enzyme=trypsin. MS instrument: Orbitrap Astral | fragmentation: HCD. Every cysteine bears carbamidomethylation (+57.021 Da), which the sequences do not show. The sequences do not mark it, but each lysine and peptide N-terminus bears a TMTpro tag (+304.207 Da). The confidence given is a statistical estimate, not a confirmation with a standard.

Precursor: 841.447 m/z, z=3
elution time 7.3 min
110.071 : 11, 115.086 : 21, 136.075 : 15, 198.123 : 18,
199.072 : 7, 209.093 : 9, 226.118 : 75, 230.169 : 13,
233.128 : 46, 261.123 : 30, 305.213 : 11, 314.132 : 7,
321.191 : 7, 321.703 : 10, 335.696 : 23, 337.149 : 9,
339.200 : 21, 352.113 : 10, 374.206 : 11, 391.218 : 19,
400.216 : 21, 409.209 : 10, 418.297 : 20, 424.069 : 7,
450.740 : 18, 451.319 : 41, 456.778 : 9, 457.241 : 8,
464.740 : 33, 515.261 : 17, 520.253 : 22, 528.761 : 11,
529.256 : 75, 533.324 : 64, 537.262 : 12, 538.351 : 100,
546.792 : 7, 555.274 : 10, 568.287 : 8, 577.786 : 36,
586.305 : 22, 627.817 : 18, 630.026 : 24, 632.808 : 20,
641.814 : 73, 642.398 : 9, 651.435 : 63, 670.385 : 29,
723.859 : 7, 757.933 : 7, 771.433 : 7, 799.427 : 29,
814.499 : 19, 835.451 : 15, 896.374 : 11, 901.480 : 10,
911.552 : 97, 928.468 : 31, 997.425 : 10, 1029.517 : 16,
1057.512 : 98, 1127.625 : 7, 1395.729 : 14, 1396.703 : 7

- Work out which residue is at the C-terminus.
  K = lysine.

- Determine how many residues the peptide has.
  16 amino acid residues.

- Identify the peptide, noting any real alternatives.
  LDHEEEPQLSEPYLSK
Posterior probability: 99%

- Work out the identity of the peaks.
  110.07: immonium H
136.08: immonium Y
198.12: internal PQ-CO
226.12: internal PQ
233.13: internal PY-CO
261.12: internal PY
305.21: whole tag
314.13: internal SEP
335.70: b3++
339.20: internal PQL
374.21: internal PYL
400.22: b4++
418.30: b1+
451.32: y1+
464.74: b5++
520.25: b6-H2O++
529.26: b6++
533.32: b2+
538.35: y2+
555.27: internal PQLSE
577.79: b7++
632.81: b8-H2O++
641.81: b8++
651.44: y3+
670.39: b3+
771.43: a4+
799.43: b4+
814.50: y4+
835.45: precursor-H2O+++
911.55: y5+
928.47: b5+
1029.52: a6+
1057.51: b6+
1127.63: y7+

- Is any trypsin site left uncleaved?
  Zero missed sites.

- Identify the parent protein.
  Ganglioside-induced differentiation-associated protein 1-like 1 (GDAP1L1, Q96MZ0), residues 195 to 210.

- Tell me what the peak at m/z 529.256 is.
  The ion b6++ accounts for m/z 529.256: the first 6 residues (LDHEEE), charge 2+.